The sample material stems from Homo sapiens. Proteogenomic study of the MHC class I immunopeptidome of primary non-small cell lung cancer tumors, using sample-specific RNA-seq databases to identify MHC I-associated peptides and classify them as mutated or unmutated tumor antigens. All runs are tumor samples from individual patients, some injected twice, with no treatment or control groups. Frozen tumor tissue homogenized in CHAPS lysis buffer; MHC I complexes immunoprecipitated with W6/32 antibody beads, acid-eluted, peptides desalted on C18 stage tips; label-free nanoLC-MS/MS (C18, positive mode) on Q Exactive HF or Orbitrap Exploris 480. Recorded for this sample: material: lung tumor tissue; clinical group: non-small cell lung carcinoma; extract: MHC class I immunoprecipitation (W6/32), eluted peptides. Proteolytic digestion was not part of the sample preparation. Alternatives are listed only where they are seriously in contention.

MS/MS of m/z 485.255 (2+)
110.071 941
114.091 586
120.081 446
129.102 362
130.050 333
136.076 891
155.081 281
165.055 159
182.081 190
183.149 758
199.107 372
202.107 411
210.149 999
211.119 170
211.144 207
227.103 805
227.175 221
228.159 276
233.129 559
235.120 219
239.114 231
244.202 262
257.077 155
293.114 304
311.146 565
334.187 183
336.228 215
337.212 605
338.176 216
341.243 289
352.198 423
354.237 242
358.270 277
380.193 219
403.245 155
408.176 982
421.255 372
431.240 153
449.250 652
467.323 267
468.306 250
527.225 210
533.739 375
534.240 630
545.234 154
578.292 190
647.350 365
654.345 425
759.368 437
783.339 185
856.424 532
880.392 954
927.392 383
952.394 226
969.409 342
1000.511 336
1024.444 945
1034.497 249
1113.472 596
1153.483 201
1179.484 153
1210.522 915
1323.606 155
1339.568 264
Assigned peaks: 182.081 = y(1) +Y; 408.176 = y(3) +PE; 545.234 = y(4) +H; 759.368 = y(6) +LT; 856.424 = y(7) +P; 211.144 = b(2) +LP; 293.114 = y(2)-H2O; 527.225 = y(4)-H2O; 183.149 = a(2); 334.187 = int. LTH-H2O; 352.198 = int. LTH; 449.250 = int. PLTH; 110.071 = immonium H; 136.076 = immonium Y
Peptide candidates: {"LPLTHPEY": "almost certain, 99%"}
Calculated mass: 968.4967 Da
Cleavages seen: 5 of 7
Protein's organism: Homo sapiens